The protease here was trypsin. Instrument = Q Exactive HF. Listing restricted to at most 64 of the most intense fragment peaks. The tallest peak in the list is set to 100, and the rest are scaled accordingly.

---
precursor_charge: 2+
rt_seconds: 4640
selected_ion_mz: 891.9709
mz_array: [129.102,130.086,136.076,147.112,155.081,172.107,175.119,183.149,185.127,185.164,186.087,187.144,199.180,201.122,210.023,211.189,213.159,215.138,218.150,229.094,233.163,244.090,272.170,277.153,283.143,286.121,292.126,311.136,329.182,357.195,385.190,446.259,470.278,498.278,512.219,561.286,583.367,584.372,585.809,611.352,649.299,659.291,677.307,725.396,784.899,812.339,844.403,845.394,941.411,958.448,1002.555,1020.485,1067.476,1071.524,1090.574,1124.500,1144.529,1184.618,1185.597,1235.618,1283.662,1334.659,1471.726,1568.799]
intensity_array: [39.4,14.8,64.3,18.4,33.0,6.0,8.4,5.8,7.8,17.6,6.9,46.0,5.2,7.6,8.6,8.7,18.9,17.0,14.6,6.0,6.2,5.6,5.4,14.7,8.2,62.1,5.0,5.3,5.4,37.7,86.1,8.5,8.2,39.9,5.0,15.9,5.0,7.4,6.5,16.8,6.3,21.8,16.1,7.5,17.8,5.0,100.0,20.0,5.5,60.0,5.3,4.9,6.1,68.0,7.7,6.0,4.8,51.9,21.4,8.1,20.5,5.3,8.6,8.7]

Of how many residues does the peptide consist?
The peptide is 17 residues long.

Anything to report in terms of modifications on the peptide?
No, none to report.

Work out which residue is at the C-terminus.
Lysine [K].

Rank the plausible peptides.
TIPGMVILNPADDVEAK
Match probability: 0.99

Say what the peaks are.
129.102 [y1-H2O+]; 130.086 [y1-NH3+]; 147.112 [y1+]; 155.081 [int. PG]; 185.164 [int. VI-CO]; 187.144 [a2+]; 201.122 [y2-NH3+]; 213.159 [int. VI]; 215.138 [b2+]; 218.150 [y2+]; 286.121 [int. PGM]; 329.182 [y3-H2O+]; 385.190 [int. PGMV]; 446.259 [y4+]; 561.286 [y5+]; 659.291 [y6-NH3+]; 784.899 [y15++]; 844.403 [y8+]; 941.411 [y9-NH3+]; 958.448 [y9+]; 1071.524 [y10+]; 1184.618 [y11+]; 1283.662 [y12+]; 1471.726 [y14+]; 1568.799 [y15+]